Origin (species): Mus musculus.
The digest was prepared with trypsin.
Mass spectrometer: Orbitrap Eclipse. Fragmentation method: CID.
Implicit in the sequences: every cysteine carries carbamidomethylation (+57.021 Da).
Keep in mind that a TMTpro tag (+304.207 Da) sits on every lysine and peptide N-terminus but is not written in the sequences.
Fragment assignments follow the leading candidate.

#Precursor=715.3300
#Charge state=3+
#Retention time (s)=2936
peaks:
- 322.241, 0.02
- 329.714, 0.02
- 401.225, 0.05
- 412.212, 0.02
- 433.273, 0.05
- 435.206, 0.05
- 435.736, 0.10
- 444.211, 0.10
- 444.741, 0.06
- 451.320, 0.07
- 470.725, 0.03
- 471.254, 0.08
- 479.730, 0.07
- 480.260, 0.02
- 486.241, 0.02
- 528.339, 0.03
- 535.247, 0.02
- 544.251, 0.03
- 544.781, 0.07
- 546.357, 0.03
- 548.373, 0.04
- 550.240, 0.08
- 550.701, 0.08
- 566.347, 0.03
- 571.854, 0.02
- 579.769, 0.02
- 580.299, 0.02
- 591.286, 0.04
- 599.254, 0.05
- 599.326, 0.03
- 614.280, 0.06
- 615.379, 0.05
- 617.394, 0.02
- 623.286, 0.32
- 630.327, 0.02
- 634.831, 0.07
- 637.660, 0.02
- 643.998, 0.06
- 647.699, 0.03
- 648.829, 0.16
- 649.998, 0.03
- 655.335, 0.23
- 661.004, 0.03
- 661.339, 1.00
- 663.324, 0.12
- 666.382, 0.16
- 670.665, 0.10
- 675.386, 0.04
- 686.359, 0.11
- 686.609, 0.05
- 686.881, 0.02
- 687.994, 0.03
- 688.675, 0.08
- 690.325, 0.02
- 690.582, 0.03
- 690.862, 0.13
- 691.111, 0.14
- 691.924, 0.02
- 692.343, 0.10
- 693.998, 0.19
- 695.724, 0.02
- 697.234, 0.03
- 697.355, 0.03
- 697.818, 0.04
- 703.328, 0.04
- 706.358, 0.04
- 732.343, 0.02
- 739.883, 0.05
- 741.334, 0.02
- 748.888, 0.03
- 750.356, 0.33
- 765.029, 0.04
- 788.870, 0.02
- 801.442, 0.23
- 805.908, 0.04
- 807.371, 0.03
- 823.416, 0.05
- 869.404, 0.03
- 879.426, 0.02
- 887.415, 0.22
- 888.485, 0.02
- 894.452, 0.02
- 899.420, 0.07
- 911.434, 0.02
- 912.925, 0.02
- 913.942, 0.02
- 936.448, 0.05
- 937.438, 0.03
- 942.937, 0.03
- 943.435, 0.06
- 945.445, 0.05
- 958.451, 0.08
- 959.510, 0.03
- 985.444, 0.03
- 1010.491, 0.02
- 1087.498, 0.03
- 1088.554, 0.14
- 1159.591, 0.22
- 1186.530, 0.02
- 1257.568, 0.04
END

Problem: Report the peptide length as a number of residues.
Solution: It contains 16 residues.

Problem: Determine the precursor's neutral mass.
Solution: The expression (m/z − 1.00728) × 3 evaluates to 2142.968 Da.

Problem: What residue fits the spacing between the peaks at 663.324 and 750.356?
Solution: That is a gap of 87.032, so it matches serine (S) (residue mass 87.032).

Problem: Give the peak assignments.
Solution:
* 550.240 = y4
* 663.324 = y5
* 750.356 = y6
* 887.415 = y7
* 444.211 = y7(2+)
* 958.451 = y8
* 479.730 = y8(2+)
* 1087.498 = y9
* 544.251 = y9(2+)
* 579.769 = y10(2+)
* 623.286 = y11(2+)
* 433.273 = b1
* 546.357 = b2
* 899.420 = b5
* 1186.530 = b8
* 1257.568 = b9
* 697.818 = b10(2+)
* 741.334 = b11(2+)
* 985.444 = b15(2+)
* 486.241 = y4-64
* 599.326 = y5-64
* 686.359 = y6-64
* 732.343 = y6-18
* 823.416 = y7-64
* 869.404 = y7-18
* 412.212 = y7-64(2+)
* 435.206 = y7-18(2+)
* 894.452 = y8-64
* 470.725 = y8-18(2+)
* 535.247 = y9-18(2+)
* 591.286 = y11-64(2+)
* 614.280 = y11-18(2+)
* 807.371 = y15-98(2+)
* 615.379 = b3-98
* 801.442 = b5-98
* 959.510 = b7-98
* 1088.554 = b8-98
* 1159.591 = b9-98
* 648.829 = b10-98(2+)
* 692.343 = b11-98(2+)
* 748.888 = b12-98(2+)
* 788.870 = b12-18(2+)
* 805.908 = b13-98(2+)
* 879.426 = b14-98(2+)
* 936.448 = b15-98(2+)
* 693.998 = precursor-64(3+)

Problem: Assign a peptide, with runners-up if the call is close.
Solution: QLS(ph)ADSAEAHSLNM(ox)NR
P(correct): 0.99